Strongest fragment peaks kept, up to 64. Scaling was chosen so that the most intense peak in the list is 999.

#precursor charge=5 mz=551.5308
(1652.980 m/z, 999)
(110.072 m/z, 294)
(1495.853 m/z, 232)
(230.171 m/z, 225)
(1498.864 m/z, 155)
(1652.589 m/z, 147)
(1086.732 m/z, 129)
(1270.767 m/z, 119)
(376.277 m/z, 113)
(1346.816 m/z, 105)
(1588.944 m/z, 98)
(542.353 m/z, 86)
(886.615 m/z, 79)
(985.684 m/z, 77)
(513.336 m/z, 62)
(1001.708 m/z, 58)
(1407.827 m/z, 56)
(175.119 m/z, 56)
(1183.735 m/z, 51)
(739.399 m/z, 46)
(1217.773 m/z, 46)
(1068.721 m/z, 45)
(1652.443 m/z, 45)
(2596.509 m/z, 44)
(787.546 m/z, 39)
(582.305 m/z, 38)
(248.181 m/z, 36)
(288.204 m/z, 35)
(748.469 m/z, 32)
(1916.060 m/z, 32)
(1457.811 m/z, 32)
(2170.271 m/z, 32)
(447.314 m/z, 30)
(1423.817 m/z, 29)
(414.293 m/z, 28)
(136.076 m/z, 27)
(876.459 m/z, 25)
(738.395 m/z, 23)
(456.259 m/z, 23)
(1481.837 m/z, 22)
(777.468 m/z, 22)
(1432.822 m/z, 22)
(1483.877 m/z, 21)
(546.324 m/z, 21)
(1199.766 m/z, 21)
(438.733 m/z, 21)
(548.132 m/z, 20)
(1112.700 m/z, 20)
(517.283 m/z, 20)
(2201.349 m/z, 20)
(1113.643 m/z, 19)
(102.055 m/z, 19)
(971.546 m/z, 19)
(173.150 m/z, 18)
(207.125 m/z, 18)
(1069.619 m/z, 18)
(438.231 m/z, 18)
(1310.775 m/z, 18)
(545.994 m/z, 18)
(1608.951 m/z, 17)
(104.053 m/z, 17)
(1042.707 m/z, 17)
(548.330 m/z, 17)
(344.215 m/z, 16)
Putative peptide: [+229.1629]-TK[+229.1629]VVVTMEHSAK[+229.1629]GNAHK[+229.1629] [0.99]
Theoretical neutral mass: 2752.6193 Da
Precursor mass error: -0.6 ppm
Intensity explained: 37%
Protein: Succinyl-CoA:3-ketoacid coenzyme A transferase 1, mitochondrial (OXCT1, P55809)
Species: Homo sapiens
Precursor neutral mass: 2752.618 Da
Order not shown by the fragments: T1-V3, K12-N14
Peak assignments:
376.28	y_1
513.34	y_2
1112.70	y_6
1183.74	y_7
1270.77	y_8
1407.83	y_9
787.55	b_3
886.62	b_4
985.68	b_5
1086.73	b_6
1217.77	b_7
1346.82	b_8
1483.88	b_9
2170.27	b_14
1068.72	b_6-H2O
1199.77	b_7-H2O
548.13	precursor-NH3^5
102.06	imm E
104.05	imm M
110.07	imm H
230.17	cleaved tag
548.33	precursor-NH3^5 M+1

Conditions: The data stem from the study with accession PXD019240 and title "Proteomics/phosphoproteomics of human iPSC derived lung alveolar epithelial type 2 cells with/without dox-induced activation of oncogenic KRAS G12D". Species sampled: Homo sapiens. Sample conditions: strain: iPSC line with NKX2-1 GFP and SFTPC tdTomato reporters; material: iPSC-derived alveolar epithelial type 2 cells; genotype: doxycycline-inducible KRAS G12D in AAVS1; extract: whole proteome; tmt mix: doxycycline vs vehicle. Cleaved with trypsin. Data acquired on Q Exactive HF-X. Fragments with a clear isotope pattern were recalculated as singly charged ions.